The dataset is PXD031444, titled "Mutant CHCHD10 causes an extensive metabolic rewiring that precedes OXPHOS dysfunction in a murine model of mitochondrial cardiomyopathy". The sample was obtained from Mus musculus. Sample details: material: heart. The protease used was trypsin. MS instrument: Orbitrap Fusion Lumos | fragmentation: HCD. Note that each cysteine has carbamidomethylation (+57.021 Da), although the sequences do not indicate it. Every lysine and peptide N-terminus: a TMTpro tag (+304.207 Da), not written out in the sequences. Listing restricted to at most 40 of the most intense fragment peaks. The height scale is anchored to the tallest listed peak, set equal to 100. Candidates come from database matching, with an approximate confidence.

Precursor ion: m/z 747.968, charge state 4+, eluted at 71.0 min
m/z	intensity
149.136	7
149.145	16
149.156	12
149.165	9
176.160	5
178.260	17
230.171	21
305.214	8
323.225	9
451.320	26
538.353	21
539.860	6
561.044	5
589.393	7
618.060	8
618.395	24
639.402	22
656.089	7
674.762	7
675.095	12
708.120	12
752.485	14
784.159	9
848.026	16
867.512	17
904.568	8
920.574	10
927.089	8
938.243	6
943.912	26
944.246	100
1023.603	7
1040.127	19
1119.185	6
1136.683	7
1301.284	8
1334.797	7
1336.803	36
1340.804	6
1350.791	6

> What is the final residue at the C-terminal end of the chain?
Lysine (K)

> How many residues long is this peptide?
It has 17 residues.

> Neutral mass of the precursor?
2987.843 Da, i.e. (m/z − 1.00728) × 4.

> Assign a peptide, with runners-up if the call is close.
1) KIEVVKAGDLGVDLTSK 0.99

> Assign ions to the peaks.
451.32 [y1], 538.35 [y2], 639.40 [y3], 752.49 [y4], 867.51 [y5], 1023.60 [y7], 1136.68 [y8], 539.86 [b4 2+], 589.39 [b5 2+], 561.04 [b7 3+], 927.09 [b9 2+], 618.40 [b9 3+], 656.09 [b10 3+], 675.10 [b11 3+], 708.12 [b12 3+], 1119.19 [b13 2+], 784.16 [b14 3+], 305.21 [intact tag]

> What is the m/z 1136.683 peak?
Ion: y8. m/z: 1136.683. Corresponds to the last 8 residues (LGVDLTSK), charge 1+.

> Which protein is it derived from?
Electron transfer flavoprotein subunit beta (Etfb, Q9DCW4), residues 205 to 221.

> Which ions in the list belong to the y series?
y1, y2, y3, y4, y5, y7 and y8.